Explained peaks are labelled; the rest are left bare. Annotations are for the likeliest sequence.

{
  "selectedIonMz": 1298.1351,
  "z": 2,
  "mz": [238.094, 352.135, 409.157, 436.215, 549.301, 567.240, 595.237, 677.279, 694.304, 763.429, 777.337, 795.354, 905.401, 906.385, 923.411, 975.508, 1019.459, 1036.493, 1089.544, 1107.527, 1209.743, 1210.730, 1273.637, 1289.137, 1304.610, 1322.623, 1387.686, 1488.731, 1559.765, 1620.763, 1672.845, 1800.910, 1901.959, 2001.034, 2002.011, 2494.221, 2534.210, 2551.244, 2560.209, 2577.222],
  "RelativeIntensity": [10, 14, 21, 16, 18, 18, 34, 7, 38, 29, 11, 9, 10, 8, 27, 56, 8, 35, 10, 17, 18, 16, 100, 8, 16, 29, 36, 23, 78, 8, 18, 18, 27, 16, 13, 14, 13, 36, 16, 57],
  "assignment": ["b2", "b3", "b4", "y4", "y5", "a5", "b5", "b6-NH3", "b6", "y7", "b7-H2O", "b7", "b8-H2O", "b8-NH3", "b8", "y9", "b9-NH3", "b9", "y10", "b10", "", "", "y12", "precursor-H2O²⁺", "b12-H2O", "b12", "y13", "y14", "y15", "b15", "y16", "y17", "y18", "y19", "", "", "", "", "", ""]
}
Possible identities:
  [+43.0058]-GHNGWVTQIATNPSNPDTILSSSR	90%
Modified residues: carbamylation on the N-terminus; Theoretical neutral mass: 2594.2473 Da; Precursor error: +3.2 ppm; Matched intensity: 81%; Cleavages seen: 16 of 23; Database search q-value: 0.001; Protein's organism: Nematostella vectensis; Measured neutral mass: 2594.256 Da; Order taken from the database: G1-H2, P13-S14, P16-D17, T18-I19, S21-R24

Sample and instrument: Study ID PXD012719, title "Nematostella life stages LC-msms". Sample: Nematostella vectensis. Proteins were proteolysed with trypsin. MS/MS acquired on Q Exactive. Fragment peaks have been charge-reduced to 1+ wherever their charge could be determined.